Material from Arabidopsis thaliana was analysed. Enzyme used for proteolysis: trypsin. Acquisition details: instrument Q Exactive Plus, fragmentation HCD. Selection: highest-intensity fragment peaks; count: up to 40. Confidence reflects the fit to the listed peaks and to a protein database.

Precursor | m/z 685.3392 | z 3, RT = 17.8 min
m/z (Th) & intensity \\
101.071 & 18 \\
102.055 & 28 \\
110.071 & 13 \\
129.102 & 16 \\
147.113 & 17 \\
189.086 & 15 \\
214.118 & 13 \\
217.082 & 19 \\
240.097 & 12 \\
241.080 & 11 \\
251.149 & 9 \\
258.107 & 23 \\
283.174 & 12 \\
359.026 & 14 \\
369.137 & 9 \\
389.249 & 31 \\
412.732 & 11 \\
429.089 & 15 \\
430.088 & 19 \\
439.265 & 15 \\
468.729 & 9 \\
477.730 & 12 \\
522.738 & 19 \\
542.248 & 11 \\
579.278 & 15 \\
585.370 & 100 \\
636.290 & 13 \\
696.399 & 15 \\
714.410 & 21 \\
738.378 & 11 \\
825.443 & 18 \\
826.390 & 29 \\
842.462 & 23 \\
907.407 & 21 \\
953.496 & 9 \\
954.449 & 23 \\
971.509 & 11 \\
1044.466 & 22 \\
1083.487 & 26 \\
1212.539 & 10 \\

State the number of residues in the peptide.
Number of residues: 17.

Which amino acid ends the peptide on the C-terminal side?
K, lysine.

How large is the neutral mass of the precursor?
The m/z less the proton mass (1.00728), all multiplied by 3, is 2052.996 Da.

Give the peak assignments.
147.113 (y1); 389.249 (y2); 585.370 (y4); 714.410 (y5); 842.462 (y6); 971.509 (y7); 217.082 (b2); 826.390 (b8); 954.449 (b9); 477.730 (b9²⁺); 1083.487 (b10); 542.248 (b10²⁺); 1212.539 (b11); 129.102 (y1-H2O); 696.399 (y5-H2O); 825.443 (y6-NH3); 412.732 (y6-H2O²⁺); 953.496 (y7-H2O); 579.278 (b6-NH3); 468.729 (b9-H2O²⁺); 189.086 (a2); 240.097 (internal EQ-H2O); 258.107 (internal EQ); 283.174 (internal GPK); 439.265 (internal PVK[+114.0429]); 101.071 (immonium Q); 102.055 (immonium E)

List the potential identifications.
DTGPKPTEQEEQEPVK[+114.0429]K
Posterior probability: 99%
Close rivals: n/a

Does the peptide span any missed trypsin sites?
There are none.

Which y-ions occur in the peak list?
y1, y2, y4, y5, y6 and y7.

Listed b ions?
b2, b8, b9, b10 and b11.